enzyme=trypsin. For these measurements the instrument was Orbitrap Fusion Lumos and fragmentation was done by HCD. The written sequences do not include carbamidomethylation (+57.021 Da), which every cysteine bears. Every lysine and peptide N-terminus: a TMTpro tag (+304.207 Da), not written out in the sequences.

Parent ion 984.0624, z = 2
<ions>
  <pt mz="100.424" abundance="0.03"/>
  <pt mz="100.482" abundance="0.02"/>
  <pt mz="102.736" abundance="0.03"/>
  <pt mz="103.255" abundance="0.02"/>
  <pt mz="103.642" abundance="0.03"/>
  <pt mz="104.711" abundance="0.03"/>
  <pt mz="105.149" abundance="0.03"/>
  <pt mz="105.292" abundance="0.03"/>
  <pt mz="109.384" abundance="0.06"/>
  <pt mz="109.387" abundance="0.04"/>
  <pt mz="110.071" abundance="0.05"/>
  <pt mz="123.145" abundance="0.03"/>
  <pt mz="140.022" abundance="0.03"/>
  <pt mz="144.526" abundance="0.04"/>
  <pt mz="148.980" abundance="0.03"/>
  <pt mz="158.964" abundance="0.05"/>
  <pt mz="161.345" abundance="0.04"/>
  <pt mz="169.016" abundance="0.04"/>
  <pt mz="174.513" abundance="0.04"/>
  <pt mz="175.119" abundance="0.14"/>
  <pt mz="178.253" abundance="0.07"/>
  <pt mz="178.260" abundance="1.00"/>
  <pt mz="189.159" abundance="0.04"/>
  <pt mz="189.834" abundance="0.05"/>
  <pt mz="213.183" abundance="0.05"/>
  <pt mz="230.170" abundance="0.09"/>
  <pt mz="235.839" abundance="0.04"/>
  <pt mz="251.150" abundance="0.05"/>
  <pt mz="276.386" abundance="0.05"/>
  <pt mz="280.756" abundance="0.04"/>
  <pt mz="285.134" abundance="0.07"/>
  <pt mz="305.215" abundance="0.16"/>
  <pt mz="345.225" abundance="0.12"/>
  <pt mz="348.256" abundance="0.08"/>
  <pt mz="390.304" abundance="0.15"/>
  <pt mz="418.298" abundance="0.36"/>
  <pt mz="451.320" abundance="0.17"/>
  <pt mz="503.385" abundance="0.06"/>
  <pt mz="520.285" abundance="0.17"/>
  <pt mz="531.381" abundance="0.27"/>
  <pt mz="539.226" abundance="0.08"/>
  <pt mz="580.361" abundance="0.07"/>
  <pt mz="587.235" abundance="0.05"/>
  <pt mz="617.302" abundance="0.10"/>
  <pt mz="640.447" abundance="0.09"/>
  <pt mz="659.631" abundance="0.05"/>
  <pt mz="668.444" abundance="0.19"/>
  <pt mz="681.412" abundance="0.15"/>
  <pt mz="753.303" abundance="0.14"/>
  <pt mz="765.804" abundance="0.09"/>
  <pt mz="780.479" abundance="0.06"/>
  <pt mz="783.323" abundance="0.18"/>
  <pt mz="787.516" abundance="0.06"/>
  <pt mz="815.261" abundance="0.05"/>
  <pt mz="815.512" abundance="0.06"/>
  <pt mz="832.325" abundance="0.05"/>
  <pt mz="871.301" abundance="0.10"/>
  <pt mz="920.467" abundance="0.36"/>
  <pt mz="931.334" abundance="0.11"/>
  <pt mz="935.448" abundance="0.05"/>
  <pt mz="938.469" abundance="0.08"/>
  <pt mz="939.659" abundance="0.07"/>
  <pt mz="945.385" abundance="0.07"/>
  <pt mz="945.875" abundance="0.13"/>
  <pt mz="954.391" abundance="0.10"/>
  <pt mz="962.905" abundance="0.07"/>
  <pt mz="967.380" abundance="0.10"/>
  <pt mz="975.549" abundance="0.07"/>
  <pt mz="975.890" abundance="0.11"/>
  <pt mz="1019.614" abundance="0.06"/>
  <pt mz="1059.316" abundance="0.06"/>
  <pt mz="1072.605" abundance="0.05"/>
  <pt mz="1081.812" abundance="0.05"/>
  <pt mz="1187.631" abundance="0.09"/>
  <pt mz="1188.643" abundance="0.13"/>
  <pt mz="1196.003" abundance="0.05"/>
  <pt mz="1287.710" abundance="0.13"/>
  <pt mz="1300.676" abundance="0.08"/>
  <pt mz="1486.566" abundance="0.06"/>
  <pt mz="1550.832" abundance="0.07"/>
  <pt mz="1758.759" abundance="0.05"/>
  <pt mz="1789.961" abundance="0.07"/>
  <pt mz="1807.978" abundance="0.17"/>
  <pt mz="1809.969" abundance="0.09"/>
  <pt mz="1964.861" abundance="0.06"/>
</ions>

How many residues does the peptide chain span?
Length: 11 residues.

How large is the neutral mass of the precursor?
Taking the proton mass 1.00728 off the m/z and then multiplying by 2 gives 1966.110 Da.

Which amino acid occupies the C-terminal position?
K = lysine.

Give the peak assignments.
immonium H at 110.07, tag ion at 305.22, a1 at 390.30, b1 at 418.30, y1 at 451.32, a2 at 503.39, b2 at 531.38, y2 at 580.36, a3 at 640.45, b3 at 668.44, y3 at 681.41, y4 at 780.48, a4 at 787.52, b4 at 815.51, precursor-NH3^2+ at 975.55, b6 at 1072.61, b7 at 1187.63

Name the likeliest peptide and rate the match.
LLHFQEDVTEK
Match probability: 99%

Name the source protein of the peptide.
Myosin light chain kinase 3 (Mylk3, Q3UIZ8), residues 42 to 52.

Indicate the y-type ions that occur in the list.
y1, y2, y3 and y4.

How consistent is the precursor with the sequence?
m/z calculated: 984.0583. Resulting error: +4.2 ppm.